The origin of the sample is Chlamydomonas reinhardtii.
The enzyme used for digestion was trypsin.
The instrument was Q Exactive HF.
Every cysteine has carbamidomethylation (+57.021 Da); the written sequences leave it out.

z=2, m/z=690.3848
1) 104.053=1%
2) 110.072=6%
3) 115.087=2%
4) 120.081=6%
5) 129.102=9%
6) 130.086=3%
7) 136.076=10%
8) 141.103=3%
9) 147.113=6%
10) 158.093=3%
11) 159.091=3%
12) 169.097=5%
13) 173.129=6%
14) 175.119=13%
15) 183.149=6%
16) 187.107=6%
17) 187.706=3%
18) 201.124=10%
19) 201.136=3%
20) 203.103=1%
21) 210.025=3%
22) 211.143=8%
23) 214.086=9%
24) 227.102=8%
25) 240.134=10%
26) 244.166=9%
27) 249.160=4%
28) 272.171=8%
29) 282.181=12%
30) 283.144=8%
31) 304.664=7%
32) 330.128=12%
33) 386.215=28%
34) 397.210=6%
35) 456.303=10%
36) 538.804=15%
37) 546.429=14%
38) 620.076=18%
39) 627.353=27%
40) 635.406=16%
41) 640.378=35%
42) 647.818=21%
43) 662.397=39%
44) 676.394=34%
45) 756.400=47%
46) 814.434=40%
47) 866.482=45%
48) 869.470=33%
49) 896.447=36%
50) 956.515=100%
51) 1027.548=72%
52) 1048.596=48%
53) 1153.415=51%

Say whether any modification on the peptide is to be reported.
The answer is no.

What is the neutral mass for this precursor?
Using (m/z − 1.00728) × 2, the mass is 1378.755 Da.

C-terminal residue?
Arginine, i.e. R.

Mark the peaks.
mz,ion
956.515,y10
1027.548,y11
756.400,y8
386.215,y4
627.353,y7
175.119,y1
282.181,int. APL
240.134,b3
158.093,y1-17
115.087,a2

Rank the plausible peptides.
AAPLASLEAAVPGGR - 99%

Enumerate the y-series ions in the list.
y1, y4, y7, y8, y10 and y11.